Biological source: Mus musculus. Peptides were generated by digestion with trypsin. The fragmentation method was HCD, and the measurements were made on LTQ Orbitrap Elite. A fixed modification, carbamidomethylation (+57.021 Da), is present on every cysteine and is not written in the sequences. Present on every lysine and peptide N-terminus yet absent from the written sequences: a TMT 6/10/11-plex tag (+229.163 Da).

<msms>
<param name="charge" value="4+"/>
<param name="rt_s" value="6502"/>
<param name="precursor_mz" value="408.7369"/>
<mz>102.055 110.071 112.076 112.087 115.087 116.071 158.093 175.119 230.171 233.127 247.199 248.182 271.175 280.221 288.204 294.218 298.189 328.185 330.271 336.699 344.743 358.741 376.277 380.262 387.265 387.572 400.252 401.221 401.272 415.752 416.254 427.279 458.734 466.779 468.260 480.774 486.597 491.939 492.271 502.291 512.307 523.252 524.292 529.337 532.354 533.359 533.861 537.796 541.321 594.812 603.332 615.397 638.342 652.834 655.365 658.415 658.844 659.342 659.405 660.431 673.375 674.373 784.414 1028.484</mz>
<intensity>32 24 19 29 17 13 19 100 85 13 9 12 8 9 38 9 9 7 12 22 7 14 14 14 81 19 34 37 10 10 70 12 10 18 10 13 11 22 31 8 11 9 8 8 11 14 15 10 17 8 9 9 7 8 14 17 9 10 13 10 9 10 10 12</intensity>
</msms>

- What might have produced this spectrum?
  #1 KEDENNRLR: 99%

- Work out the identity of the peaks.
  - y1, 175.12
- y2, 288.20
- y5(2+), 336.70
- y6(2+), 401.22
- y7(2+), 458.73
- y8(2+), 523.25
- b1(2+), 294.22
- b2(2+), 358.74
- b3(2+), 416.25
- b4(2+), 480.77
- b5(2+), 537.80
- b6(2+), 594.81
- y1-17, 158.09
- y2-17, 271.18
- y3-17, 427.28
- y4-17, 541.32
- y5-17, 655.37
- y5-17(2+), 328.19
- y6-17, 784.41
- y8-17, 1028.48
- imm(E), 102.06
- imm(R-17), 112.09
- whole tag, 230.17